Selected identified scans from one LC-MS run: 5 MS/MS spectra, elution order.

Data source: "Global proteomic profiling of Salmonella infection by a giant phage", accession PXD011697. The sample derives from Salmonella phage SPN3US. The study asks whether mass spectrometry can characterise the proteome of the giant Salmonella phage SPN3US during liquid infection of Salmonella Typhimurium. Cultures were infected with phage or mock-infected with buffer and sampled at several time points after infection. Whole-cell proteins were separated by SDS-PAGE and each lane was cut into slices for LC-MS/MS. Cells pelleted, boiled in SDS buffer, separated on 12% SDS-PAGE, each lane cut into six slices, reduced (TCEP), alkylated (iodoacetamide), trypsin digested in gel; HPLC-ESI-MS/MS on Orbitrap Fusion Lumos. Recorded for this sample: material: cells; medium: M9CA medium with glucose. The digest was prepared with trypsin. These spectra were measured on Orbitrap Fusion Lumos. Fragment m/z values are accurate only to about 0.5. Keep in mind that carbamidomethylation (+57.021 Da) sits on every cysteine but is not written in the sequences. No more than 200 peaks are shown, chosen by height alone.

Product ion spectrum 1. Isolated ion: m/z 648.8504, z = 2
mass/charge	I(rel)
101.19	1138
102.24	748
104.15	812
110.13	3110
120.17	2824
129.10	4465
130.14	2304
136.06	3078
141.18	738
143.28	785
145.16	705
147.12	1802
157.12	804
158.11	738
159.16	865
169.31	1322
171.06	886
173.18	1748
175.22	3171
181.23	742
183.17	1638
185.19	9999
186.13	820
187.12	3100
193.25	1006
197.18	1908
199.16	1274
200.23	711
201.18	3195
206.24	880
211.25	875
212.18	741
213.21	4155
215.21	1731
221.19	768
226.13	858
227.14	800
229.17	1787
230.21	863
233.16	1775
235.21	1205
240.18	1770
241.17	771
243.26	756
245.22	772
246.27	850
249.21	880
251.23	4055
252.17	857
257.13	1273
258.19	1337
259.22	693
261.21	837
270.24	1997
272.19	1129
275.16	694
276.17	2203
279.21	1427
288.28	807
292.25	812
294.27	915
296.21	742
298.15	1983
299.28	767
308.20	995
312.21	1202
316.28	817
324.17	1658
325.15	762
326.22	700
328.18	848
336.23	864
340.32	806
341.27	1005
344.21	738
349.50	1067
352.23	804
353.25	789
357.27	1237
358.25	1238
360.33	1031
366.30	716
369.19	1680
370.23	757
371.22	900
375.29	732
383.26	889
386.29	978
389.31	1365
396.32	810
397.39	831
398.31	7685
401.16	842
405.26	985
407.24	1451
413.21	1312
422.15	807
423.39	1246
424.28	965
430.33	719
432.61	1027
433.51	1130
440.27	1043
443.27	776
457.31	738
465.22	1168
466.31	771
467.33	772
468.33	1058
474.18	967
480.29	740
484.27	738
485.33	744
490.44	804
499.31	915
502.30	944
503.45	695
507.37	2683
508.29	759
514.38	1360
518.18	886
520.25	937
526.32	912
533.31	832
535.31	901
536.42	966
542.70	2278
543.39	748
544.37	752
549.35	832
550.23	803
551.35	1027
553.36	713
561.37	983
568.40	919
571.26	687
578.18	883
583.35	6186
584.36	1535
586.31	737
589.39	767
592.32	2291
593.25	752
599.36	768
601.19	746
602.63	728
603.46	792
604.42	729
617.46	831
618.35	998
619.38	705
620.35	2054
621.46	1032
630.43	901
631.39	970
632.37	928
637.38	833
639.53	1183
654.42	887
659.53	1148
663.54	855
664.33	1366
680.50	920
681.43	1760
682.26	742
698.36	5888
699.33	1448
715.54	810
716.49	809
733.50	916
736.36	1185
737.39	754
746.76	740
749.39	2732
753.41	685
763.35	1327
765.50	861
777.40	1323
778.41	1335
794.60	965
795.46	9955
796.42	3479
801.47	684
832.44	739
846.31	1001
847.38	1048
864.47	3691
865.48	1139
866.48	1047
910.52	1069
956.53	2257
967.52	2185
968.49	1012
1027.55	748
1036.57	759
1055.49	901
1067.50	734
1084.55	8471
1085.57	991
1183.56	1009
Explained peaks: 147.12 [y1 +K], 360.33 [y3 +GR], 507.37 [y4 +F], 620.35 [y5 +I], 749.39 [y6 +E], 375.29 [y6^2], 864.47 [y7 +D], 1027.55 [y8 +Y], 1084.55 [y9 +G], 1183.56 [y10 +V], 213.21 [b2 +IV], 270.24 [b3 +G], 129.10 [y1-H2O], 603.46 [y5-NH3], 1067.50 [y9-NH3], 185.19 [a2], 405.26 [a4], 120.17 [imm F], 136.06 [imm Y], 508.29 [y4 isotope], 621.46 [y5 isotope], 865.48 [y7 isotope], 1085.57 [y9 isotope]
Likeliest peptide: IVGYDEIFGRK (high)

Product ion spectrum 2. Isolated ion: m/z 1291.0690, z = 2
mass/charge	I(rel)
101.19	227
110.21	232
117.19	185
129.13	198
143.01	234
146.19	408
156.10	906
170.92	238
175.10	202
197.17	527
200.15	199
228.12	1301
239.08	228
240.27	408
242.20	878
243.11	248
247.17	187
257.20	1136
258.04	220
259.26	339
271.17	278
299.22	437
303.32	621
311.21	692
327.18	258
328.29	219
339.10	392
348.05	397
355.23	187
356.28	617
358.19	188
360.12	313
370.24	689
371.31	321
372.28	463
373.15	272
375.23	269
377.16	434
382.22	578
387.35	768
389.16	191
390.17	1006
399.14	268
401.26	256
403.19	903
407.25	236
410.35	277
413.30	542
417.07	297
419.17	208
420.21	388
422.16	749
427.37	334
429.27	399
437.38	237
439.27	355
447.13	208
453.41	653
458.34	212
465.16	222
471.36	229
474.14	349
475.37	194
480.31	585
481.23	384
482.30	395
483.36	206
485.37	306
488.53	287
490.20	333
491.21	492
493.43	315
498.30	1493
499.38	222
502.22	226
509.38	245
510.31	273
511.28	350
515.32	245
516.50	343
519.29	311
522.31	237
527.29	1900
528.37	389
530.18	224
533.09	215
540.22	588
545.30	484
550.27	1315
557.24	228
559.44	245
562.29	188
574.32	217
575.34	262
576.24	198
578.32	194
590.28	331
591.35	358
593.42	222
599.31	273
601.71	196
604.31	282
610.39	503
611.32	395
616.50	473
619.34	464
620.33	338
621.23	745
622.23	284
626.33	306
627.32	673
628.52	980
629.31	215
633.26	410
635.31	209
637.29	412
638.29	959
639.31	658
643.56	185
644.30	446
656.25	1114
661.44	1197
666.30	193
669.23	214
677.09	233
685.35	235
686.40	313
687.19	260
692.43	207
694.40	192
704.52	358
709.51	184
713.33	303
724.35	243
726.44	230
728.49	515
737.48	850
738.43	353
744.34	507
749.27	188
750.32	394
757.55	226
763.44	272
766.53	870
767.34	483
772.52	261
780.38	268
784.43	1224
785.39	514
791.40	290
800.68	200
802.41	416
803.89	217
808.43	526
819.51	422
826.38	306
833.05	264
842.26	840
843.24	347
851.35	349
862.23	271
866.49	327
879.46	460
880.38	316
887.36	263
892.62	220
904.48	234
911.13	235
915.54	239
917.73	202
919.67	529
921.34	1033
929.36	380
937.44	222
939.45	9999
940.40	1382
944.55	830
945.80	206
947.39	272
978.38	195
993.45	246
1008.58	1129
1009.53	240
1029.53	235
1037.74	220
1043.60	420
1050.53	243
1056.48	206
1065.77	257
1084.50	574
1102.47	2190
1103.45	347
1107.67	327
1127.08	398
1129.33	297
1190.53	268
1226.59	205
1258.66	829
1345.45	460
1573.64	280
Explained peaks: 156.10 [y1 +H], 390.17 [y3 +SF], 527.29 [y4 +H], 656.25 [y5 +E], 785.39 [y6 +E], 842.26 [y7 +G], 939.45 [y8 +P], 1102.47 [y9 +Y], 1258.66 [y11 +GV], 242.20 [b3 +AAV], 370.24 [b4 +Q], 498.30 [b5 +Q], 661.44 [b6 +Y], 808.43 [b7 +M[+15.9949]], 879.46 [b8 +A], 1008.58 [b9 +E], 638.29 [y5-H2O], 921.34 [y8-H2O], 1084.50 [y9-H2O], 480.31 [b5-H2O], 644.30 [b6-NH3], 791.40 [b7-NH3], 780.38 [a7], 499.38 [b5 isotope], 528.37 [y4 isotope], 843.24 [y7 isotope], 880.38 [b8 isotope], 940.40 [y8 isotope], 1009.53 [b9 isotope], 1103.45 [y9 isotope]
Likeliest peptide: AAVQQYM[+15.9949]AEVESGVYPGEEHSFH (high)

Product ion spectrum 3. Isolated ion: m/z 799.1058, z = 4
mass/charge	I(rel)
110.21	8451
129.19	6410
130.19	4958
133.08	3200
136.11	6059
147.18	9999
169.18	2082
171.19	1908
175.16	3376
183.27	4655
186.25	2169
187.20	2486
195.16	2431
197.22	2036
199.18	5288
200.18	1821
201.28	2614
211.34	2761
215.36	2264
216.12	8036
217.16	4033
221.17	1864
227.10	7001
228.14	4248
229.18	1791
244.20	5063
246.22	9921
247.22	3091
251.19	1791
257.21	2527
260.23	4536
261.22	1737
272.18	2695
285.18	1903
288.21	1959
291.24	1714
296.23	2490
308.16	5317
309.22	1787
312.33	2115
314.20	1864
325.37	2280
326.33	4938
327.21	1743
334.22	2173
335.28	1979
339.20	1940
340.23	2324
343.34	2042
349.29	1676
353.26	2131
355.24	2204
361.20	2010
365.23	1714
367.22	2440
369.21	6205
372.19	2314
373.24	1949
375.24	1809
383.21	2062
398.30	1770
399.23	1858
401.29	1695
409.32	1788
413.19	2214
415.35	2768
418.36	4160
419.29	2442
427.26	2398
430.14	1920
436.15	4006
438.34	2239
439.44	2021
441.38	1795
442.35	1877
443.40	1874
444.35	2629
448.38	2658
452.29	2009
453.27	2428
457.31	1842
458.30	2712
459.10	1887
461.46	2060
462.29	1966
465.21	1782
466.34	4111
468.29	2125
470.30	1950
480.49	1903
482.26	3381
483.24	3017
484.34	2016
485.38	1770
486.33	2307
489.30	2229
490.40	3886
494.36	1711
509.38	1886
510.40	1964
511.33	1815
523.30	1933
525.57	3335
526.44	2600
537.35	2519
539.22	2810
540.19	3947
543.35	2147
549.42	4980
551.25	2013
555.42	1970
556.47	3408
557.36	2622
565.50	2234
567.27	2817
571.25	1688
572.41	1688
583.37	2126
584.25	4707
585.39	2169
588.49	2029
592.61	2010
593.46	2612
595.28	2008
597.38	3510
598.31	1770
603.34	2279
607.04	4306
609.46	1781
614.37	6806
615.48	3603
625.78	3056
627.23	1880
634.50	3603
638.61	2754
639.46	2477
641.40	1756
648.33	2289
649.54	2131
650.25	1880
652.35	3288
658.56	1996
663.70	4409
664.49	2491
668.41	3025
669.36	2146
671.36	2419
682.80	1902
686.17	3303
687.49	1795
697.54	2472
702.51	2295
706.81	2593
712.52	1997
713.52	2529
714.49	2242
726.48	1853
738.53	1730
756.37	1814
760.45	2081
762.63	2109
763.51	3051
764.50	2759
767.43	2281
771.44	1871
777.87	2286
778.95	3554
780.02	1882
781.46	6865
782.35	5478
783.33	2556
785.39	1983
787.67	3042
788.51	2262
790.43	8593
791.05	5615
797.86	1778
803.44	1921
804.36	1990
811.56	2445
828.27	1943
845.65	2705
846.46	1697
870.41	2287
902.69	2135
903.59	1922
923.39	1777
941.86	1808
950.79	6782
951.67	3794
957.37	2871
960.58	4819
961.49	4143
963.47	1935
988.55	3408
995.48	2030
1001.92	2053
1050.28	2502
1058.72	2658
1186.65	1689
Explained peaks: 147.18 [y1 +K], 246.22 [y2 +V], 361.20 [y3 +D], 418.36 [y4 +G], 614.37 [y6 +PV], 903.59 [y9 +TST], 960.58 [y10 +G], 845.65 [y16^2], 950.79 [y18^2 +PI], 1058.72 [y20^2 +DT], 308.16 [b2 +CM[+15.9949]], 436.15 [b3 +Q], 567.27 [b4 +M], 490.40 [b8^2], 129.19 [y1-H2O], 133.08 [a1], 597.38 [b10^2 or y6-NH3], 110.21 [imm H], 136.11 [imm Y], 615.48 [y6 isotope]
Likeliest peptide: CM[+15.9949]QMAM[+15.9949]HGVDTPIDYLNSHGTSTPVGDVK (fairly high) or CM[+15.9949]QM[+15.9949]AMHGVDTPIDYLNSHGTSTPVGDVK (very low)
The peaks do not settle the modification site.

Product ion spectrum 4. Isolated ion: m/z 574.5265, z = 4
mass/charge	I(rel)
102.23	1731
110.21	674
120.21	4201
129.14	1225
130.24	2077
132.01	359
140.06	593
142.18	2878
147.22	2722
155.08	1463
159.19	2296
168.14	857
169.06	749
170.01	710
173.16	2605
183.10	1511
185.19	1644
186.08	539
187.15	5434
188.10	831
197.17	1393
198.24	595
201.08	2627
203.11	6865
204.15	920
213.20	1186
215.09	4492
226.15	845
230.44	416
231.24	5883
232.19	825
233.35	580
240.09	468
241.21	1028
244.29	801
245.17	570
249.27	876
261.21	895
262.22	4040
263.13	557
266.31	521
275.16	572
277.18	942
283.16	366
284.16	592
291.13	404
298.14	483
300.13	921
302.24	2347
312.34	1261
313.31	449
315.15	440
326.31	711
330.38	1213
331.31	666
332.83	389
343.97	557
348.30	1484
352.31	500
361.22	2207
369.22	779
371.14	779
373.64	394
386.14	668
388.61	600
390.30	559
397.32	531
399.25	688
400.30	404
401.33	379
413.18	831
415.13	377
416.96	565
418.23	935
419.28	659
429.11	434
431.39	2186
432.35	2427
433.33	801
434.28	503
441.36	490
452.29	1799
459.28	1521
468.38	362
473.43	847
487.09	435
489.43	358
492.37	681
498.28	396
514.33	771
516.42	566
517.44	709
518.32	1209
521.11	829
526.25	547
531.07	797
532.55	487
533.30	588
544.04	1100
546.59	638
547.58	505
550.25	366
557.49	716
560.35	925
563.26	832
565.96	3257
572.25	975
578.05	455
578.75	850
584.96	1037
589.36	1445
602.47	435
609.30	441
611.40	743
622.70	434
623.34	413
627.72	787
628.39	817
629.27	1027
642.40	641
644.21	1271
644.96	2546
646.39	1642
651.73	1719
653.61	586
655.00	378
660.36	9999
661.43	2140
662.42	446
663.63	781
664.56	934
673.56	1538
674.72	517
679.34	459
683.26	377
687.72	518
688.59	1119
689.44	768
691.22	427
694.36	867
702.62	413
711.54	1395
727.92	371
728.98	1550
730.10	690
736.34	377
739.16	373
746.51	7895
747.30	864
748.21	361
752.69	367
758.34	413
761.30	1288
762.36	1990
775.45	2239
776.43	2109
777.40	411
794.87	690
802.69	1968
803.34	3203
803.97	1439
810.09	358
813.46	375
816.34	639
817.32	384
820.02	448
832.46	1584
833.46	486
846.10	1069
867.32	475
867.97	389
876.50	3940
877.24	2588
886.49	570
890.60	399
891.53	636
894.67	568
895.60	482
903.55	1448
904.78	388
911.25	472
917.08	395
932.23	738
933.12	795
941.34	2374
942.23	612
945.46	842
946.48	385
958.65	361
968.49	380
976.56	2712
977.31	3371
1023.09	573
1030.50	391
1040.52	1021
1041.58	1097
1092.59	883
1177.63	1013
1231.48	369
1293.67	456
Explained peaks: 147.22 [y1 +K], 262.22 [y2 +D], 361.22 [y3 +V], 432.35 [y4 +A], 563.26 [y5 +M], 660.36 [y6 +P], 775.45 [y7 +D], 903.55 [y8 +Q], 452.29 [y8^2], 1040.52 [y9 +H], 521.11 [y9^2], 1177.63 [y10 +H], 589.36 [y10^2], 746.51 [y12^2 +WQ], 803.34 [y13^2 +L], 876.50 [y14^2 +F], 941.34 [y15^2 +E], 976.56 [y16^2 +A], 215.09 [b2 +IT], 628.39 [b10^2], 129.14 [y1-H2O], 642.40 [y6-H2O], 197.17 [b2-H2O], 397.32 [b4-H2O], 187.15 [a2], 110.21 [imm H], 120.21 [imm F], 159.19 [imm W], 433.33 [y4 isotope], 661.43 [y6 isotope]
Likeliest peptide: ITEAEFLWQHHQDPMAVDK (high)

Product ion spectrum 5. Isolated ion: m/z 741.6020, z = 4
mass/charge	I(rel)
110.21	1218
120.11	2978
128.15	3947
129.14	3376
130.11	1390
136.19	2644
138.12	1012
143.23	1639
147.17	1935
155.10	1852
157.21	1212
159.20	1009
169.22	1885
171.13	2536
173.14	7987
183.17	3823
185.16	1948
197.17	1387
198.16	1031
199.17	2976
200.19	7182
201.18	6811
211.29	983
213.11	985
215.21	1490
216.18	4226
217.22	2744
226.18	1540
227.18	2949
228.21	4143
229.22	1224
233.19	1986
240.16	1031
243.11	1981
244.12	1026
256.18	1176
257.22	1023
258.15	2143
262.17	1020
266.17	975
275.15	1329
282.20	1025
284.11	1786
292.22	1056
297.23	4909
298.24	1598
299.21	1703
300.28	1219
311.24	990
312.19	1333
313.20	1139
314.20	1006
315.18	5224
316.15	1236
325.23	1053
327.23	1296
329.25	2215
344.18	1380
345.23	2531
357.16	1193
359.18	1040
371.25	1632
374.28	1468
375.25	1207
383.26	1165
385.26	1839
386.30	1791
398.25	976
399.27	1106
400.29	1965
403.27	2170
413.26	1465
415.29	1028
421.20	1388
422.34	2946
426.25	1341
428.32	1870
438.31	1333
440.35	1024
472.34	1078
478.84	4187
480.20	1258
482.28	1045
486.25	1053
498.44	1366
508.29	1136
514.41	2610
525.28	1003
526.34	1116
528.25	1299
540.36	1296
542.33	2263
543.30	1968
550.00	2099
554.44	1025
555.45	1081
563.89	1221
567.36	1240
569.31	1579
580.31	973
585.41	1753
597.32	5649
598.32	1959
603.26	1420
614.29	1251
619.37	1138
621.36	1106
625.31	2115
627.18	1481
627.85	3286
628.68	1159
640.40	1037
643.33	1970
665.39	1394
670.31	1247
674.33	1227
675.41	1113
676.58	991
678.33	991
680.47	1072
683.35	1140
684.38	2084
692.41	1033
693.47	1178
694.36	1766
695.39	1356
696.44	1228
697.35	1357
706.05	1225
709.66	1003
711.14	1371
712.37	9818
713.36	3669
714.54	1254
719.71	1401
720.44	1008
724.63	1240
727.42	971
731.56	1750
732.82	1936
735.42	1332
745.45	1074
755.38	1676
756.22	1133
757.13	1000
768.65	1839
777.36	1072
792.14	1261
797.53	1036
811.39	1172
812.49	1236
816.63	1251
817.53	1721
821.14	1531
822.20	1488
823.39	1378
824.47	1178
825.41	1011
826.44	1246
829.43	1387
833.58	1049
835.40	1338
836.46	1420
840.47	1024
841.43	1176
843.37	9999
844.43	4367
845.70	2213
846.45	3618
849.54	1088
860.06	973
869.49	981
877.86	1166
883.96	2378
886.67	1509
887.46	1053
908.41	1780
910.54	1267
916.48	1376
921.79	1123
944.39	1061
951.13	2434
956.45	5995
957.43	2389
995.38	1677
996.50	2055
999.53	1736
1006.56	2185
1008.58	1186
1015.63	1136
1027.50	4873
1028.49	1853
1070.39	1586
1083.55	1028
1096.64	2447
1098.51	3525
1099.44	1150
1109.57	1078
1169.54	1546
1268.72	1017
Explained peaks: 147.17 [y1 +K], 275.15 [y2 +Q], 403.27 [y3 +Q], 540.36 [y4 +H], 597.32 [y5 +G], 712.37 [y6 +D], 843.37 [y7 +M], 956.45 [y8 +L], 478.84 [y8^2], 1027.50 [y9 +A], 1098.51 [y10 +A], 1169.54 [y11 +A], 821.14 [y15^2], 886.67 [y16^2 +M], 951.13 [y17^2 +E], 1096.64 [y19^2 +YQ], 1268.72 [y22^2 +SEQ], 846.45 [y22^3], 315.18 [b3 +VTN], 428.32 [b4 +L], 841.43 [b14^2], 385.26 [y3-H2O], 755.38 [b7-NH3], 173.14 [a2], 598.32 [y5 isotope], 713.36 [y6 isotope], 844.43 [y7 isotope], 957.43 [y8 isotope], 1028.49 [y9 isotope], 1099.44 [y10 isotope]
Likeliest peptide: VTNLSEQYQEMKDDLAAALMDGHQQK (high)